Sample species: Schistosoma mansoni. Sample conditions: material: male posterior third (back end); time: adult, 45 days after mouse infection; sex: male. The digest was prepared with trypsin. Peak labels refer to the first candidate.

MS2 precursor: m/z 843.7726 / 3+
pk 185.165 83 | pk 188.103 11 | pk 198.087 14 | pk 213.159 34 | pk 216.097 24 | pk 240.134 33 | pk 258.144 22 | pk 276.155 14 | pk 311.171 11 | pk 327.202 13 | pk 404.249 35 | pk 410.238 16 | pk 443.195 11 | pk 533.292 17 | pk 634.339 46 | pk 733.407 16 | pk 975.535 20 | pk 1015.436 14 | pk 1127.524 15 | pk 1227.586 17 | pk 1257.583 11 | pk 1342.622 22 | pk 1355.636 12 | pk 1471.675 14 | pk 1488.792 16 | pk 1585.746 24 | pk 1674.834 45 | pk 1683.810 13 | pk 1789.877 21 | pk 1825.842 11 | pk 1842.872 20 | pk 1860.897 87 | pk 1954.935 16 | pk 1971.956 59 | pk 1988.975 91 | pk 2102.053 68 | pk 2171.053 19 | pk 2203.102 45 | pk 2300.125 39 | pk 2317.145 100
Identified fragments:
276.155  y2 +EK
404.249  y3 +K
533.292  y4 +E
634.339  y5 +T
733.407  y6 +V
975.535  y8 +EL
1488.792  y12
1789.877  y15 +DAD
1988.975  y17 +QA
2102.053  y18 +L
2203.102  y19 +T
2317.145  y20 +N
213.159  b2 +LV
327.202  b3 +N
1683.810  b15
258.144  y2-H2O
1971.956  y17-NH3
2300.125  y20-NH3
410.238  b4-H2O
185.165  a2
188.103  internal-NT-CO
198.087  internal-NT-H2O
216.097  internal-NT
Shortlist:
- LVNTLQADADRLEDELVTEKEK: high
PTMs: none
Error: -0.4 ppm
Explained intensity: 68%
Cleavages seen: 13 of 21